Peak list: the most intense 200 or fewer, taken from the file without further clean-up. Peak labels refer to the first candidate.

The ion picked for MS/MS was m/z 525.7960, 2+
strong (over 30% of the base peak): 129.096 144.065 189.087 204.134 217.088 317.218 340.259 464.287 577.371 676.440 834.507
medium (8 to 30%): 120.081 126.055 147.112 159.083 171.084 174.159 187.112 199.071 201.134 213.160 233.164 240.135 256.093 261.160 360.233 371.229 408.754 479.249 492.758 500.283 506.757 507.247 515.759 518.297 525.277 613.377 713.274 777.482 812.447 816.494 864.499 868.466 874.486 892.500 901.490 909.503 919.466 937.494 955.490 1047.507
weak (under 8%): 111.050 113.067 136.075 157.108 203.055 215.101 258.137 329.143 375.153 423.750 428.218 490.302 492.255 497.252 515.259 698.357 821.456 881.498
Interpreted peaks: a(2) 189.087, y(8) 834.507, y(5) 577.371, y(4) 464.287, y(2) 204.134, y(6) 676.440, y(3) 317.218, b(2)-H2O 199.071, y(7) 777.482, b(3)-H2O 256.093, imm F 120.081, y(8)-H2O 816.494, y(1) 147.112, internal GTVL 371.229, internal LF 261.160, y(8)-H2O++ 408.754, internal VL 213.160, internal LF-CO 233.164, b(4) 375.153
Suggested sequence: DTGTVLFLGK
P(correct): 0.99
PTMs: none
Calculated monoisotopic mass: 1049.5757 Da
Error: +1.7 ppm
Matched intensity: 45%
Observed mass: 1049.577 Da
Residues whose order the peaks leave open: D1-T2

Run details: The proteins had been digested by trypsin.